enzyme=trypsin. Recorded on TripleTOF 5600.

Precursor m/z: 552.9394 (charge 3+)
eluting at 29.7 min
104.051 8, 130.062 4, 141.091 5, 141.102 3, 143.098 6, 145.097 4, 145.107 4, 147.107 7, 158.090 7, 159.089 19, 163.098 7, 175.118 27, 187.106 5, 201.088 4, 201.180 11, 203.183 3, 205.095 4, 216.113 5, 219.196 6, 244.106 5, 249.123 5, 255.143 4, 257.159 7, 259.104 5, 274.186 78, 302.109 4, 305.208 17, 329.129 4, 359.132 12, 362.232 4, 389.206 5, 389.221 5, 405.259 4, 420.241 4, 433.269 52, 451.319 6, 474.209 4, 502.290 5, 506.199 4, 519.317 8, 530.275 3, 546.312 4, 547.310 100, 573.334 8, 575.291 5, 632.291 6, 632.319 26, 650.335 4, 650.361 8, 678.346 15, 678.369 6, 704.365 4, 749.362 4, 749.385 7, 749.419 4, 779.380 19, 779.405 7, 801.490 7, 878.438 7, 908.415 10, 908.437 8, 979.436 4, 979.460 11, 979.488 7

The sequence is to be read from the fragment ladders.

The neutral mass of the precursor (m/z 552.9394, 3+) is 1655.796 Da.

The y ladder begins at 19.018 (water plus a proton) and is read from the C-terminus:
y1 175.118: +156.100 = R
y2 274.186: +99.068 = V
y3 389.221: +115.035 = D
y4 575.291: +186.070 = W
y5 632.319: +57.028 = G
y6 779.380: +147.061 = F
y7 908.437: +129.057 = E
y8 979.460: +71.023 = A
MH+ - last y ion: 677.34 = a gap that this step does not resolve

Reading from the N-terminal end, the b series starts at a proton (1.007):
b1 433.269: +432.262 = Q with the terminal +304.21
b2 547.310: +114.041 = N
b3 678.346: +131.036 = M
b4 749.385: +71.039 = A
b5 878.438: +129.053 = E

Spectrum assigned to (+304.21)-QNMAEFGWDVR (calc. 1655.803 Da).

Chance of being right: 0.99
Marked peaks: b2 at 547.310 | y2 at 274.186 | b1 at 433.269 | y1 at 175.118 | y5 at 632.319 | y6 at 779.380 | imm W at 159.089 | b3 at 678.346 | int(GWD) at 359.132 | y8 at 979.460 | y7 at 908.437 | imm M at 104.051 | a3 at 650.361 | a2 at 519.317 | b5 at 878.438 | y1-NH3 at 158.090 | y2-NH3 at 257.159 | b4 at 749.385 | y4 at 575.291 | int(GW) at 244.106 | y3 at 389.221 | int(GW-CO) at 216.113 | int(FGWD) at 506.199 | int(AE) at 201.088 | int(FG) at 205.095